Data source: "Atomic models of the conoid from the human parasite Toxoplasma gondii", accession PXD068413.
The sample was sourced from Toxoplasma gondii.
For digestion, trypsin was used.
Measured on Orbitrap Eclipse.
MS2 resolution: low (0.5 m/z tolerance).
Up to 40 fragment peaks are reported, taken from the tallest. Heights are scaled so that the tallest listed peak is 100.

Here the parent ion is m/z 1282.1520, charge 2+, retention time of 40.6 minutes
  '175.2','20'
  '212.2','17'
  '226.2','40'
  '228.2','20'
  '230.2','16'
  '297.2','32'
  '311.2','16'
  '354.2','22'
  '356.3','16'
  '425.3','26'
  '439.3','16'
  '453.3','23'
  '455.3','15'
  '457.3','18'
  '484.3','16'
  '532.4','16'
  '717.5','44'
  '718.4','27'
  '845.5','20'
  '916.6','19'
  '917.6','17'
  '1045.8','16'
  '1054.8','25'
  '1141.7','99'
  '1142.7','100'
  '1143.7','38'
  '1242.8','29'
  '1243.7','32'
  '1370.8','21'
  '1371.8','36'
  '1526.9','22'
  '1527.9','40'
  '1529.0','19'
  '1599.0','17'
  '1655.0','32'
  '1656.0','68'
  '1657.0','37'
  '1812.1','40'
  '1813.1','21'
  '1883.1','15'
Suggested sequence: AGVQTPQAGVGAGVQTPQAQGGATQQR (0.99)
PTMs: none
Error: -0.2 ppm
Explained intensity: 36%
Backbone bonds with an ion: 13 of 26
Precursor neutral mass: 2562.289 Da
Order not fixed by the main ion series: A1-V3, P6-V10, G11-A12, G13-V14, P17-Q18, G21-A23, T24-Q26
Explained peaks:
m/z 1141.7: y11+
m/z 717.5: y7+
m/z 1655.0: y17+
m/z 1242.8: y12+
m/z 718.4: y7+ 13C
m/z 1526.9: y15+
m/z 1370.8: y13+
m/z 845.5: y8+
m/z 228.2: b3+
m/z 175.2: y1+
m/z 916.6: y9+
m/z 457.3: b5+
m/z 356.3: b4+
m/z 439.3: b5-H2O+
m/z 532.4: y4+